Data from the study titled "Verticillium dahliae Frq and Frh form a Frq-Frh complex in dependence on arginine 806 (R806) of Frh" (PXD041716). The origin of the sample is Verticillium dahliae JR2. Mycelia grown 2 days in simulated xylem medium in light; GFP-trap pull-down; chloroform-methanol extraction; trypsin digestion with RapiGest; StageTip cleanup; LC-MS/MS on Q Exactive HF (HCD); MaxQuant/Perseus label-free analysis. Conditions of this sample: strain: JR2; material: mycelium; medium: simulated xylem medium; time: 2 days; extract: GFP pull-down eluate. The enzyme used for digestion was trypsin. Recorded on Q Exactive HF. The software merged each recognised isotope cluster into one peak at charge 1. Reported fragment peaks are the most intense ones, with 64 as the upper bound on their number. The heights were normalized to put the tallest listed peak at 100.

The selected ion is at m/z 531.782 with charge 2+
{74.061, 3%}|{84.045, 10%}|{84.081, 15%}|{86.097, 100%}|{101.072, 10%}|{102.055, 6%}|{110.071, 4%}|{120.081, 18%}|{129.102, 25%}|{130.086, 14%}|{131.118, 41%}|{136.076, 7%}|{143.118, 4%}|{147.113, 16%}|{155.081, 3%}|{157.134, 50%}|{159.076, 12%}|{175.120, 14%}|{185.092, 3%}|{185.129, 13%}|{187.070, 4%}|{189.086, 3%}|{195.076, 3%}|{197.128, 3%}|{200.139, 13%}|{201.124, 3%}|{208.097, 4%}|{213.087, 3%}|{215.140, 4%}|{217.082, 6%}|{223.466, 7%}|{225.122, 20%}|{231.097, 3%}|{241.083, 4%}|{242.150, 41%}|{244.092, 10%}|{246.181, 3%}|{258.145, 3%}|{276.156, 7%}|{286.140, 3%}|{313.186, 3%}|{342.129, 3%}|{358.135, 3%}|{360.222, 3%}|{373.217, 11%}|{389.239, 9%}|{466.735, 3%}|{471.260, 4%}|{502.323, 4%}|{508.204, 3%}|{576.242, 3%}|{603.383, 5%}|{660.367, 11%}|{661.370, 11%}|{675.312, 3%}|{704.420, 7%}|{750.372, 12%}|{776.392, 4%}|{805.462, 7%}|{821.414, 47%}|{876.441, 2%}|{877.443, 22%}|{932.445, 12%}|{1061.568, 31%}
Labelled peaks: 84.045 (imm. E-H2O), 84.081 (imm. K-NH3), 86.097 (imm. L/I), 101.072 (imm. Q), 102.055 (imm. E), 120.081 (imm. F), 129.102 (y1-H2O), 130.086 (y1-NH3), 147.113 (y1), 225.122 (b2-NH3), 242.150 (b2), 244.092 (int NE), 246.181 (y2), 313.186 (b3), 358.135 (int NEN), 360.222 (y3), 471.260 (y4-H2O), 750.372 (y6), 821.414 (y7), 932.445 (y8-NH3)
Peptide call: LQAFNENVK
P(correct): 98%
Could also be: -
Matched intensity: 51%; Stretches of unproven order: L1-Q2, F4-E6